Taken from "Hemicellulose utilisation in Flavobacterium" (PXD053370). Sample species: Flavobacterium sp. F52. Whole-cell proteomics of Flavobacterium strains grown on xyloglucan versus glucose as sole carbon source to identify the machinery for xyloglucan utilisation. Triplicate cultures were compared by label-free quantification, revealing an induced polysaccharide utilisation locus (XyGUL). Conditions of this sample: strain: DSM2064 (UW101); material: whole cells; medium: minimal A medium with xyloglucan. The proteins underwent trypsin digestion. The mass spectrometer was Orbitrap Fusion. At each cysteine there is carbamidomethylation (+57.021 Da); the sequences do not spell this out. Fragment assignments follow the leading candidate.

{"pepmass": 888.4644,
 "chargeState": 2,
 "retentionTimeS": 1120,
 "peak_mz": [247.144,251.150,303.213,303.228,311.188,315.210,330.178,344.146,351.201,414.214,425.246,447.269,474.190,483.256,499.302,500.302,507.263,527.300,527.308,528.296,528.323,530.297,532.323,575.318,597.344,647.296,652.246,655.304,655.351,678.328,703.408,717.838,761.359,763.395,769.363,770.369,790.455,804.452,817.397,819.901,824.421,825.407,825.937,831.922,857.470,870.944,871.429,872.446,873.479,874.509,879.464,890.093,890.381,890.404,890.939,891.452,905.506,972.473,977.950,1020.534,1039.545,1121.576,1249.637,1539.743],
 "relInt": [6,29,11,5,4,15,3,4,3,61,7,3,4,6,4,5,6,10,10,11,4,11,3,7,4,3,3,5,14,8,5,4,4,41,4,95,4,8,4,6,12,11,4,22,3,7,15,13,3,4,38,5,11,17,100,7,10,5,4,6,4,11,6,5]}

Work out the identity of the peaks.
y2 +RK	303.213
y6	703.408
y7 +T	804.452
y8 +T	905.506
y9 +D	1020.534
y10 +T	1121.576
y11 +Q	1249.637
y13++ +YI	763.395
y14++ +H	831.922
b2 +LH	251.150
b3 +Y	414.214
b4 +I	527.300
b5 +Q	655.351
b7 +TD	871.429
b8 +T	972.473
a4	499.302
p-H2O++	879.464

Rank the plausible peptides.
LHYIQTDTTATLDRK
Est. probability: 99%
Other candidates: none

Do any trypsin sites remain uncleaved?
Total missed: 1 (after R14).

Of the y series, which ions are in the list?
y2, y6, y7, y8, y9, y10, y11, y13 and y14.